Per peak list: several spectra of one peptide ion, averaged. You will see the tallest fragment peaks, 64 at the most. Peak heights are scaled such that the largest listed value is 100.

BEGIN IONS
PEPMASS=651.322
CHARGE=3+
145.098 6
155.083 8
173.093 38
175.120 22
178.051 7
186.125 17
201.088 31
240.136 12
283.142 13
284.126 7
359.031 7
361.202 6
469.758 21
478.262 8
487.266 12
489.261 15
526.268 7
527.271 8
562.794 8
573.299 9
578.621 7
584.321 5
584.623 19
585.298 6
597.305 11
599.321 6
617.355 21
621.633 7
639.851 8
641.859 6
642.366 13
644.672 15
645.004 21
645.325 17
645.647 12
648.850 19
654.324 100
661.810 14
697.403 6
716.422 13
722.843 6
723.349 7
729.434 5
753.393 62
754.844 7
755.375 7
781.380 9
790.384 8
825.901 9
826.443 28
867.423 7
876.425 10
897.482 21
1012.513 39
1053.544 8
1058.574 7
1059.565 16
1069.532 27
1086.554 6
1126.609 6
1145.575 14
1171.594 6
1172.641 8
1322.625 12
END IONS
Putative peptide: AETAE[Methyl]KYGDEQVKQWR
Posterior probability: 55%
Alternative assignments: AETAEK[Methyl]YGDEQVKQWR (prob. 30%); AETAEKYGD[Methyl]EQVKQWR (prob. 10%)
The doubt is over which residue is modified.
Organism: Escherichia coli
What each peak is (top candidate): a2+ = 173.093, y1+ = 175.120, b2+ = 201.088, b3-H2O+ = 284.126, y2+ = 361.202, y7-H2O++ = 478.262, y7++ = 487.266, y3+ = 489.261, y9++ = 573.299, y14+++ = 584.623, y4+ = 617.355, parent-H2O+++ = 645.325, parent-NH3+++ = 645.647, y5+ = 716.422, b13-H2O++ = 723.349, y12-H2O++ = 781.380, y12++ = 790.384, y14-H2O++ = 867.423, y14++ = 876.425, y9+ = 1145.575

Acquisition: Species of origin: Escherichia coli. The peptide ions were fragmented by HCD.